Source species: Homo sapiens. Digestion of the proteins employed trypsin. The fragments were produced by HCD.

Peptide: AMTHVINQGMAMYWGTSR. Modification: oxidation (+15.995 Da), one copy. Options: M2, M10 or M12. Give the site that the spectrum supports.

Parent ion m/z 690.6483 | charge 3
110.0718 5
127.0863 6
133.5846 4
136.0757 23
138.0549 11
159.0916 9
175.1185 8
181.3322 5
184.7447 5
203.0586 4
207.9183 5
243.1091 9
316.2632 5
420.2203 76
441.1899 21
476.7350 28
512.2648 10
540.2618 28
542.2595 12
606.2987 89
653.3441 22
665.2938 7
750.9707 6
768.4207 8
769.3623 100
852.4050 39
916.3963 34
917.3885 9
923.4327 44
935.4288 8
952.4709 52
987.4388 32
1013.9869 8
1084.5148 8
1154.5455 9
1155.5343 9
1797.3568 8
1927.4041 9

AMTHVINQGMAM(+15.99)YWGTSR, modified at M12. ion(s): b10++ at 542.2595, y7 at 916.3963 and y8 at 987.4388 | fits: M12 | does not fit: M10. On the basis of y7 at 916.3963, b9 at 952.4709 and y8 at 987.4388, the site that fits is M12, not M2.

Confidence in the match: 0.99
Labelled peaks: 110.0718 imm. H | 136.0757 imm. Y | 159.0916 imm. W | 175.1185 y1 | 243.1091 int. NQ | 420.2203 y4 | 441.1899 b4 | 476.7350 b9++ | 512.2648 a5 | 540.2618 b5 | 542.2595 b10++ | 606.2987 y5 | 653.3441 b6 | 769.3623 y6 | 852.4050 y7-CH4SO | 916.3963 y7 | 923.4327 y8-CH4SO | 935.4288 b9-NH3 | 952.4709 b9 | 987.4388 y8 | 1154.5455 b11